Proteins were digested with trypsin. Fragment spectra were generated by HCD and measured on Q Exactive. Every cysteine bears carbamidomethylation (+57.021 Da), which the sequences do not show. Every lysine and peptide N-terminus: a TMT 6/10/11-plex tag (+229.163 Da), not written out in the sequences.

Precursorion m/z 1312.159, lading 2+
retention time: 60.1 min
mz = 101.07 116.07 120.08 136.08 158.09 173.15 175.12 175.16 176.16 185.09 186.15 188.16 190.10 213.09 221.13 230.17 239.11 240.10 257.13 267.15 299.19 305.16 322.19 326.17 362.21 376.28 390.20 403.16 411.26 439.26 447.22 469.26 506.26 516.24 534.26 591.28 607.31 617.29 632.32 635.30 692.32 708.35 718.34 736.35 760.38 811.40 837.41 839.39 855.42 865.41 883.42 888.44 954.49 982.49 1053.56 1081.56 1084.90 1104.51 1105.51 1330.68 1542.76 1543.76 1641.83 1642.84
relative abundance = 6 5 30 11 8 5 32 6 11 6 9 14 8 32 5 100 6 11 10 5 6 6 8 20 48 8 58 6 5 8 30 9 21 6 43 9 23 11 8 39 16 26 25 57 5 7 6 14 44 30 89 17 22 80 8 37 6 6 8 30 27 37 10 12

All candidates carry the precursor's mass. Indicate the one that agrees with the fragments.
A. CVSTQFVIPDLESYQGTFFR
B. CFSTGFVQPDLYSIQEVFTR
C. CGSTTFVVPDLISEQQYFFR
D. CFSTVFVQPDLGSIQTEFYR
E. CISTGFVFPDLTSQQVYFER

Choice C (CGSTTFVVPDLISEQQYFFR).

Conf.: confident, 99%
Peak labels: Q immonium = 101.07; F immonium = 120.08; Y immonium = 136.08; y1-NH3 = 158.09; y1 = 175.12; int(PD-CO) = 185.09; int(PD) = 213.09; tag ion = 230.17; int(QQ) = 257.13; y2-NH3 = 305.16; y2 = 322.19; int(PDL) = 326.17; a1 = 362.21; b1 = 390.20; int(PDLI) = 439.26; b2 = 447.22; y3 = 469.26; a3 = 506.26; b3-H2O = 516.24; b3 = 534.26; a4 = 607.31; b4-H2O = 617.29; y4 = 632.32; b4 = 635.30; a5 = 708.35; b5-H2O = 718.34; b5 = 736.35; y5 = 760.38; a6 = 855.42; b6-H2O = 865.41; b6 = 883.42; y6 = 888.44; a7 = 954.49; b7 = 982.49; a8 = 1053.56; b8 = 1081.56; y8 = 1104.51; y8+i = 1105.51; y10 = 1330.68; y12 = 1542.76; y12+i = 1543.76; y13 = 1641.83; y13+i = 1642.84